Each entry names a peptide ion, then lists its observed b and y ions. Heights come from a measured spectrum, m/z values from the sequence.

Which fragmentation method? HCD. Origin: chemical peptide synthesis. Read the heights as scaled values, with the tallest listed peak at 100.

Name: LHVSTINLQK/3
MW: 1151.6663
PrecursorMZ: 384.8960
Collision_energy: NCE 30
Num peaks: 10
147.113 20 y1
251.150 77 b2
275.171 24 y2
350.219 63 b3
388.255 21 y3
502.298 100 y4
538.298 27 b5
615.382 7 y5
651.382 4 b6
765.425 3 b7

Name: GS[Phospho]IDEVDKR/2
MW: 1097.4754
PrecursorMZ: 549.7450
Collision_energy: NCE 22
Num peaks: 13
175.119 5 y1
303.214 100 y2
381.193 3 y6^2
418.241 9 y3
437.735 37 y7^2
453.138 3 b4
517.309 12 y4
521.234 4 y8^2
582.181 3 b5
646.352 16 y5
761.379 23 y6
796.276 15 b7
874.463 2 y7

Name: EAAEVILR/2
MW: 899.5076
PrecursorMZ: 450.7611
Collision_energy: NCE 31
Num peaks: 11
175.119 31 y1
201.087 52 b2
250.681 1 y4^2
272.124 5 b3
288.203 32 y2
401.167 2 b4
401.287 72 y3
500.355 100 y4
629.398 52 y5
700.435 64 y6
771.472 10 y7

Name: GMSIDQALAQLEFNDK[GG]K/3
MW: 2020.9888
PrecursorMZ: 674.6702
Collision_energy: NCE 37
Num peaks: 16
147.113 14 y1
189.069 47 b2
276.101 36 b3
383.198 6 y5^2
389.251 100 y2
504.278 37 y3
618.321 53 y4
703.308 12 b7
765.389 82 y5
816.392 6 b8
894.432 81 y6
1007.516 59 y7
1135.574 19 y8
1206.611 49 y9
1319.695 17 y10
1390.733 10 y11

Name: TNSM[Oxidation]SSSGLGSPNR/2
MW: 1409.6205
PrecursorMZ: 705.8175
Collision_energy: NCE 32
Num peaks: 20
175.119 8 y1
216.098 43 b2
289.162 2 y2
303.130 19 b3
386.215 52 y3
450.165 6 b4
473.247 22 y4
530.268 74 y5
554.756 2 y11^2
598.272 3 y12^2
643.352 15 y6
655.294 2 y13^2
700.374 48 y7
768.283 1 b8
787.406 57 y8
874.438 53 y9
881.367 1 b9
961.470 100 y10
1108.505 17 y11
1195.537 28 y12

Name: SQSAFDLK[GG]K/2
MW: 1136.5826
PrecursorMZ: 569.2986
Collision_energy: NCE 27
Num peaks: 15
147.113 5 y1
216.098 52 b2
303.130 10 b3
374.167 3 b4
382.719 1 y5^2
389.251 8 y2
461.753 2 y7^2
502.335 8 y3
521.235 1 b5
525.783 2 y8^2
617.362 16 y4
764.430 30 y5
835.467 26 y6
922.499 100 y7
991.484 2 b8

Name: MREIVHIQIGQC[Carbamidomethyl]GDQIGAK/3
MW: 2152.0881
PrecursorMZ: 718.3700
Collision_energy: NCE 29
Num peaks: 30
147.113 4 y1
218.150 4 y2
275.171 14 y3
383.705 52 b6^2
388.255 4 y4
440.247 29 b7^2
504.276 100 b8^2
516.314 4 y5
560.818 28 b9^2
589.329 16 b10^2
629.344 21 b5
637.812 4 y12^2
653.358 11 b11^2
688.362 12 y7
694.354 5 y13^2
733.374 9 b12^2
762.883 8 y14^2
766.403 33 b6
819.398 18 b14^2
848.393 19 y8
879.487 19 b7
883.427 25 b15^2
939.969 8 b16^2
968.480 10 b17^2
976.452 2 y9
1003.999 10 b18^2
1007.545 8 b8
1033.473 56 y10
1146.557 30 y11
1274.616 12 y12

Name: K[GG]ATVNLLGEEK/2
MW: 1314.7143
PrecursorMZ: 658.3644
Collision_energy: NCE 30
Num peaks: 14
147.113 35 y1
276.155 20 y2
314.182 45 b2
415.230 18 b3
462.219 46 y4
514.298 10 b4
575.304 27 y5
688.388 23 y6
741.425 10 b6
802.430 54 y7
854.509 11 b7
901.499 30 y8
1002.547 100 y9
1073.584 44 y10

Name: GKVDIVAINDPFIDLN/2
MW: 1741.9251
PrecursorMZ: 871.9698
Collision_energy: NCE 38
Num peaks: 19
133.061 100 y1
186.124 47 b2
246.145 45 y2
285.192 27 b3
361.172 9 y3
400.219 64 b4
474.256 14 y4
513.303 71 b5
561.811 4 b11^2
612.372 60 b6
683.409 58 b7
718.377 9 y6
796.493 38 b8
910.536 9 b9
1025.563 49 b10
1122.615 3 b11
1269.684 17 b12
1382.768 1 b13
1497.795 2 b14

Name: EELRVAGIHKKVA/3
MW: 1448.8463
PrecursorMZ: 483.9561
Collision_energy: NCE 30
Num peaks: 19
189.123 17 y2
259.092 13 b2
291.690 100 y5^2
317.218 22 y3
348.232 12 y6^2
376.742 13 y7^2
445.313 31 y4
503.277 14 b9^2
528.278 10 b4
567.325 52 b10^2
582.372 36 y5
596.388 38 y11^2
627.346 10 b5
631.372 64 b11^2
660.909 13 y12^2
680.907 42 b12^2
752.478 8 y7
755.405 56 b7
868.489 42 b8

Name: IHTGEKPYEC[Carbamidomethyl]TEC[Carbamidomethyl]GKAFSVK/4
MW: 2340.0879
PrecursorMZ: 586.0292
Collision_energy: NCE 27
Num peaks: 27
147.113 10 y1
251.150 39 b2
352.198 6 b3
448.737 7 y8^2
480.282 1 y4
513.258 1 y9^2
538.262 3 b5
551.319 6 y5
559.253 14 y14^3
563.782 3 y10^2
601.952 2 y15^3
621.278 2 b16^3
643.797 6 y11^2
663.973 11 y17^3
666.357 2 b6
697.656 100 y18^3
699.312 3 b18^3
708.318 6 y12^2
723.322 5 b12^2
732.335 2 b19^3
736.435 5 y7
743.342 7 y19^3
789.850 3 y13^2
831.848 1 b14^2
838.376 18 y14^2
896.466 2 y8
902.424 2 y15^2

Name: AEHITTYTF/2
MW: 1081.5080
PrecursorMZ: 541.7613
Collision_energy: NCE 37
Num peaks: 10
166.086 100 y1
201.087 7 b2
226.119 3 b4^2
267.134 20 y2
338.146 60 b3
451.230 22 b4
552.278 10 b5
653.325 9 b6
816.389 4 b7
917.436 6 b8

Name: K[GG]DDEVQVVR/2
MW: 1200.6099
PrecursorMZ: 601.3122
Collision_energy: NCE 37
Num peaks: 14
175.119 35 y1
274.187 18 y2
358.172 6 b2
373.256 20 y3
473.199 4 b3
501.314 35 y4
600.383 44 y5
602.242 3 b4
701.310 3 b5
729.425 41 y6
829.369 3 b6
844.452 76 y7
959.479 100 y8
1027.505 2 b8